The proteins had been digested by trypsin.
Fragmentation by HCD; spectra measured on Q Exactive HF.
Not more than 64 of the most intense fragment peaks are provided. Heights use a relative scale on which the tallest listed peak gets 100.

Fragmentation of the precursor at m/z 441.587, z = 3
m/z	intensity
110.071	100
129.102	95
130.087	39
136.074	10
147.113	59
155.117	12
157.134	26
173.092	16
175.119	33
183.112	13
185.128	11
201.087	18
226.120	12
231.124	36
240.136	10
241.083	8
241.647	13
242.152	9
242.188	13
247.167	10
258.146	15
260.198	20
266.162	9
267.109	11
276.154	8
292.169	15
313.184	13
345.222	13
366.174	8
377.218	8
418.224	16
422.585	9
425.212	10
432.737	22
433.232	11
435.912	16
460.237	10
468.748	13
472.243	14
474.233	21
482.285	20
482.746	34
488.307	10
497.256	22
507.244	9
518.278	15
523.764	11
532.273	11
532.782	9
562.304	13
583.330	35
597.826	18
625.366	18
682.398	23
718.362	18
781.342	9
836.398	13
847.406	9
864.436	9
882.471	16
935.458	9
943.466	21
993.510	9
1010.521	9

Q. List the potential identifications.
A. KALQEQHEVLK, 99%

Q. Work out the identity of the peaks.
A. 110.071 = imm(H) | 129.102 = y(1)-H2O | 147.113 = y(1) | 130.087 = y(1)-NH3 | 482.746 = b(8)++ | 157.134 = int. AL-CO | 432.737 = y(7)-H2O++ | 497.256 = y(8)-NH3++ | 474.233 = b(8)-NH3++ | 260.198 = y(2) | 625.366 = y(5) | 597.826 = y(10)++ | 882.471 = y(7) | 418.224 = b(7)++ | 435.912 = parent-NH3+++ | 313.184 = y(5)++ | 183.112 = b(2)-NH3 | 562.304 = y(9)++ | 242.188 = y(2)-H2O | 267.109 = int. HE | 185.128 = int. AL | 523.764 = b(9)-NH3++ | 532.273 = b(9)++ | 433.232 = y(7)-NH3++ | 488.307 = y(4) | 993.510 = y(8)-NH3 | 1010.521 = y(8) | 242.152 = int. LQ | 366.174 = int. HEV | 377.218 = y(6)++
Probable second peptide in the scan: EAVTHIGR, 2+, precursor 441.74. Ions: 175.119 = y(1) | 201.087 = b(2) | 345.222 = y(3) | 482.285 = y(4) | 583.330 = y(5) | 682.398 = y(6)